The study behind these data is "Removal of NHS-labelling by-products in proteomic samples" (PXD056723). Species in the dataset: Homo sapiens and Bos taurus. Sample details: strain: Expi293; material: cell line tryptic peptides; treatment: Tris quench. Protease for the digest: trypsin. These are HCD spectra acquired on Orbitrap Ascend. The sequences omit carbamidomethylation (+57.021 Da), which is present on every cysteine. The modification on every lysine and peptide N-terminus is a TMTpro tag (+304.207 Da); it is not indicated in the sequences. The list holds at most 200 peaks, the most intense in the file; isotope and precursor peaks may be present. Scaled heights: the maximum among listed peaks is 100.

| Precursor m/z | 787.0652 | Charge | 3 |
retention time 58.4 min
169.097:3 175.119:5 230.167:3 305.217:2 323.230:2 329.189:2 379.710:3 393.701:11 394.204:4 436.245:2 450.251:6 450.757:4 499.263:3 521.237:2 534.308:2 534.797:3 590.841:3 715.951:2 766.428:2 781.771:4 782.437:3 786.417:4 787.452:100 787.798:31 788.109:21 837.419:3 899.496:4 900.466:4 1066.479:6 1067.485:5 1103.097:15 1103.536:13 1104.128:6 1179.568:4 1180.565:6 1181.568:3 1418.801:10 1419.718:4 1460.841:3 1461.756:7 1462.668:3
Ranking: {"HSQELPAILDDTTLSGSDR": "strong, 90%"}
Elemental formula: C93[13C]7H164N26[15N]2O37 | Monoisotopic mass: 2358.1988 Da | Error: -10.6 ppm | Explained intensity: 19% | Bond coverage: 8 of 18 | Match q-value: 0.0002 | Protein match: Condensin complex subunit 1 (NCAPD2, Q15021) | Position in protein: 92-110 | Residues the ladder does not order: H1-Q3, P6-A7, D10-L14, S15-D18
Matched peaks:
393.70  b4^2
1066.48  y10
450.25  b5^2
1067.49  y10 M+1
175.12  y1
450.76  b5^2 M+1
394.20  b4^2 M+1
899.50  b5
1179.57  y11
590.84  b8^2
329.19  b3^2
534.31  b7^2
521.24  y5
305.22  cleaved tag